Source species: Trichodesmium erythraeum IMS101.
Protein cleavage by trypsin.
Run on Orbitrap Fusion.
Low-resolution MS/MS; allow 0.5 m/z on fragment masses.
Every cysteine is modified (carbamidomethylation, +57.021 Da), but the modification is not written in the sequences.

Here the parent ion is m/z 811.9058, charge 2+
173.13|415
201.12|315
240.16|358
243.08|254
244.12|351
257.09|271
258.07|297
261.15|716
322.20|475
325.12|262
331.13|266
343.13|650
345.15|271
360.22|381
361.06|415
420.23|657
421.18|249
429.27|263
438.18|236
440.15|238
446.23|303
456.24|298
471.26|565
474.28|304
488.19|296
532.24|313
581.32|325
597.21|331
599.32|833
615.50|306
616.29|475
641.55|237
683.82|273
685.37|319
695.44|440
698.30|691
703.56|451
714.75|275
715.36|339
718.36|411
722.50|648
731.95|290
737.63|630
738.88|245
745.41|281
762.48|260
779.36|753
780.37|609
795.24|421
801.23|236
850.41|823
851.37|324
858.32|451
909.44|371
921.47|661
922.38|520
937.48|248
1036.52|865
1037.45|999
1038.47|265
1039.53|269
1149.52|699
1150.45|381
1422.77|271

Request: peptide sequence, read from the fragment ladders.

At charge 2+, a precursor m/z of 811.9058 gives a neutral mass of 1621.797 Da.

y series, C-terminal residue first, counted from water plus a proton (19.018):
y2 261.15: +242.13 = perhaps E + L/I, or K/Q + N (order unknown)
y3 360.22: +99.07 = V
y4 488.19: +127.97 = K/Q
y5 616.29: +128.10 = K/Q
y6 779.36: +163.07 = Y
y7 850.41: +71.05 = A
y8 921.47: +71.06 = A
y9 1036.52: +115.05 = D
y10 1149.52: +113.00 = L/I
y ion 1422.77: +273.25 = perhaps C(+57.02) + L/I, or S + W (order unknown)
Gap from the last y ion to MH+: 200.03 = perhaps A + E, or L/I + S, or T + V (order unknown)

Stepping through the b ions from the N-terminus, beginning from a proton (1.007):
b2 201.12: +200.11 = perhaps A + E, or L/I + S, or T + V (order unknown)
b3 258.07: +56.95 = G
b4 345.15: +87.08 = S
b5 474.28: +129.13 = E

What the steps support is [200.11]GSELDAAY(K/Q)(K/Q)V[242.13]; they leave the rest open. I and L are not distinguished.

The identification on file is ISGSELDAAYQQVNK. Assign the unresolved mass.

Gap 200.11 -> IS (200.116)
Gap 242.13 -> NK (242.138)
The whole peptide comes to 1621.795 Da, against 1621.797 measured.

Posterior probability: 0.99
Explained peaks: y_2 +NK (261.15), y_3 +V (360.22), y_4 +Q (488.19), y_5 +Q (616.29), y_6 +Y (779.36), y_7 +A (850.41), y_8 +A (921.47), y_9 +D (1036.52), y_10 +L (1149.52), y_12^2+ +SE (683.82), y_13 +G (1422.77), b_2 +IS (201.12), b_3 +G (258.07), b_4 +S (345.15), b_5 +E (474.28), y_2-H2O (243.08), b_3-H2O (240.16), b_5-H2O (456.24), a_2 (173.13), a_5 (446.23), y_7 13C (851.37), y_10 13C (1150.45)